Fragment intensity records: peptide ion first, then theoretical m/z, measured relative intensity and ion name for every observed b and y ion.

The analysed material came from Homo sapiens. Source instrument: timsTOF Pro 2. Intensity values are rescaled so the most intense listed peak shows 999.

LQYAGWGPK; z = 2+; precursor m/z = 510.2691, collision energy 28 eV
242.150=109[b(2)]  301.187=124[y(3)]  405.213=208[b(3)]  487.266=489[y(4)]  544.288=190[y(5)]
615.325=339[y(6)]  776.373=200[b(7)]  778.388=999[y(7)]  906.447=150[y(8)]

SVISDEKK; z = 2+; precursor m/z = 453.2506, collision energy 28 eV
275.208=89[y(2)]  300.192=25[b(3)]  387.224=17[b(4)]  404.250=42[y(3)]  502.251=40[b(5)]
519.277=72[y(4)]  606.309=574[y(5)]  631.293=34[b(6)]  719.393=999[y(6)]  759.388=13[b(7)]
818.462=47[y(7)]

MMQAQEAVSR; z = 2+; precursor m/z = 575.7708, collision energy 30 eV
262.151=299[y(2)]  263.088=344[b(2)]  361.219=275[y(3)]  391.147=154[b(3)]  432.257=303[y(4)]
462.184=392[b(4)]  561.299=526[y(5)]  590.242=239[b(5)]  689.358=833[y(6)]  719.285=186[b(6)]
760.395=999[y(7)]  790.322=247[b(7)]  888.453=789[y(8)]  889.391=364[b(8)]  1019.494=255[y(9)]

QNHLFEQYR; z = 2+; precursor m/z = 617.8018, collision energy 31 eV
380.168=999[b(3)]  595.283=799[y(4)]  742.352=938[y(5)]  769.363=230[b(6)]  855.436=845[y(6)]
992.495=938[y(7)]

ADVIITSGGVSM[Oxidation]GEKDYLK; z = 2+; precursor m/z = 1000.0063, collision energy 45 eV
423.260=527[y(3)]  538.287=749[y(4)]  613.356=208[b(6)]  666.382=139[y(5)]  814.430=833[b(9)]
913.499=805[b(10)]  999.482=402[y(8)]  1000.531=999[b(11)]  1086.514=680[y(9)]  1242.604=583[y(11)]
1487.705=333[y(14)]

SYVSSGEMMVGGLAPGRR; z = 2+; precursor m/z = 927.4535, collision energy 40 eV
251.103=728[b(2)]  350.171=999[b(3)]  437.203=579[b(4)]  485.294=588[y(4)]  524.235=486[b(5)]
556.331=448[y(5)]  710.299=681[b(7)]  726.437=93[y(7)]  783.458=205[y(8)]  841.340=224[b(8)]
882.527=383[y(9)]  972.380=401[b(9)]  1013.567=121[y(10)]  1071.448=252[b(10)]  1128.470=327[b(11)]
1144.608=187[y(11)]  1273.650=224[y(12)]  1298.576=514[b(13)]  1330.672=504[y(13)]  1369.613=551[b(14)]
1417.704=205[y(14)]  1504.736=467[y(15)]  1679.788=579[b(17)]

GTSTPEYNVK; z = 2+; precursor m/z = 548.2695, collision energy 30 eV
360.224=999[y(3)]  523.287=138[y(4)]  652.330=574[y(5)]  749.383=517[y(6)]  850.430=609[y(7)]
937.463=815[y(8)]

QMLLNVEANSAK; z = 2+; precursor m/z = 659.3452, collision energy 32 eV
260.106=701[b(2)]  373.190=125[b(3)]  490.262=442[y(5)]  600.317=375[b(5)]  619.305=999[y(6)]
699.386=567[b(6)]  718.373=480[y(7)]  828.428=317[b(7)]  832.416=999[y(8)]  945.500=442[y(9)]
1058.584=221[y(10)]  1100.541=288[b(10)]  1189.625=106[y(11)]